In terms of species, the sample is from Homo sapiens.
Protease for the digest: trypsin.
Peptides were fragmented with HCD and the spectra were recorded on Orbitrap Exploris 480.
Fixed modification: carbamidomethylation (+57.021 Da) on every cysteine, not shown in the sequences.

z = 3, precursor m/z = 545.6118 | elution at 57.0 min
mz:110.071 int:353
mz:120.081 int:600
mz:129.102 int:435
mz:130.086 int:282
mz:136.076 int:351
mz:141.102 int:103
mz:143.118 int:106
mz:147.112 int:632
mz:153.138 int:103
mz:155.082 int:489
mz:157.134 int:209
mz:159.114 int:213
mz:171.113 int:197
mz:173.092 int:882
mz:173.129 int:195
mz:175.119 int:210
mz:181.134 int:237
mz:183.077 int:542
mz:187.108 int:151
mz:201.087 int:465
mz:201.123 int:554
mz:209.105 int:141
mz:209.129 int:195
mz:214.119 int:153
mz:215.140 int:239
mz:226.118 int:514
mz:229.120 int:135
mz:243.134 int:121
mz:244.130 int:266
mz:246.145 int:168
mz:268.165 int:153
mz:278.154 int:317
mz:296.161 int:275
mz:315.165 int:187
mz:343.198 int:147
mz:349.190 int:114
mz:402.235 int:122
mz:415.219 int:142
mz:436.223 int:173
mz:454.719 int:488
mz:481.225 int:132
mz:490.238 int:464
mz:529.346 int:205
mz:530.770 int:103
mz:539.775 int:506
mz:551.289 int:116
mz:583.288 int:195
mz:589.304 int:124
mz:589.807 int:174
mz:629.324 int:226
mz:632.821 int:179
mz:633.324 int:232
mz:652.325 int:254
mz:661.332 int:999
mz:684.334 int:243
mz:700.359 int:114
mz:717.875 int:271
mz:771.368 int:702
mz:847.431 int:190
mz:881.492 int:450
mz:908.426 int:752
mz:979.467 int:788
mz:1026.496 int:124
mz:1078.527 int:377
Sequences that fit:
1) EALGSVVAHSTFSAMK (0.99)
Modifications: none
Elemental formula: C71H115N19O23S
Calculated monoisotopic mass: 1633.8134 Da
Mass error: +0.1 ppm
Matched intensity: 72%
Source protein: Sulfotransferase 2B1 (SULT2B1, O00204)
Protein positions: 235-250
Precursor neutral mass: 1633.814 Da
Ions assigned: y1+ (147.112) | y2+ (278.154) | y3+ (349.190) | y4+ (436.223) | y5+ (583.288) | y6+ (684.334) | y7+ (771.368) | y8+ (908.426) | y8++ (454.719) | y9+ (979.467) | y9++ (490.238) | y10+ (1078.527) | y10++ (539.775) | y11++ (589.304) | y12++ (632.821) | y13++ (661.332) | y14++ (717.875) | b2+ (201.087) | y1-H2O+ (129.102) | y1-NH3+ (130.086) | y9-H2O++ (481.225) | y10-H2O++ (530.770) | y13-H2O++ (652.325) | b2-H2O+ (183.077) | b3-H2O+ (296.161) | a2+ (173.092) | int. LG-CO (143.118) | int. SV-CO (159.114) | int. LG (171.113) | int. SV (187.108) | int. AH (209.105) | int. GSV-H2O (226.118) | int. GSV (244.130) | int. GSVV (343.198) | immonium H (110.071) | immonium F (120.081) | y11++ iso1 (589.807) | y12++ iso1 (633.324)